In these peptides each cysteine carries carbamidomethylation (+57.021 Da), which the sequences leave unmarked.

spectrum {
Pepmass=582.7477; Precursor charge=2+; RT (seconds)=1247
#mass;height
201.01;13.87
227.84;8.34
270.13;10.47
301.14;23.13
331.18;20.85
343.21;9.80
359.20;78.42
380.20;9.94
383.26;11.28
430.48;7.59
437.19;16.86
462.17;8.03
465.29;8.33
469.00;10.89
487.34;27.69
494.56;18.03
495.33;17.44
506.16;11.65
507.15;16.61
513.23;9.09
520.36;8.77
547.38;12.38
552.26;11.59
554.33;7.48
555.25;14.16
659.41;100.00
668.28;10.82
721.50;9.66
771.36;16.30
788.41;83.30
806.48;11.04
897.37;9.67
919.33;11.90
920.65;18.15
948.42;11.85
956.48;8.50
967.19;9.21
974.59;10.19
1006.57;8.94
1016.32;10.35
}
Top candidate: ASSMEGDQPDK - 99%
Modified residues: none; Elemental formula: C45H73N13O21S; Error: +3.8 ppm; Share of listed intensity explained: 50%; Backbone bonds with an ion: 7 of 10; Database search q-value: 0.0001; Order not fixed by the main ion series: G6-D7, P9-K11
What each peak is: 659.41 is y6; 788.41 is y7; 359.20 is y3; 487.34 is y4; 771.36 is y7-17; 547.38 is y10(2+); 919.33 is y8; 506.16 is b5; 806.48 is b8; 1006.57 is y9

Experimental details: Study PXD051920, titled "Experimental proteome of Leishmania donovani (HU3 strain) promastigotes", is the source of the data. Origin (species): Leishmania donovani. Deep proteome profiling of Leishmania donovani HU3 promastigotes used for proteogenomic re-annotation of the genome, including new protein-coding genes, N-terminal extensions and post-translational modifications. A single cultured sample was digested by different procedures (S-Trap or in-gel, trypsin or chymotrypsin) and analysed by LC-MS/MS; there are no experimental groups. Recorded for this sample: strain: HU3; material: promastigote cells; time: mid-logarithmic growth phase; medium: RPMI with 10% fetal bovine serum and hemin. For digestion, trypsin was used. Recorded on LTQ Orbitrap Velos. Expect fragment mass errors of up to 0.5 m/z.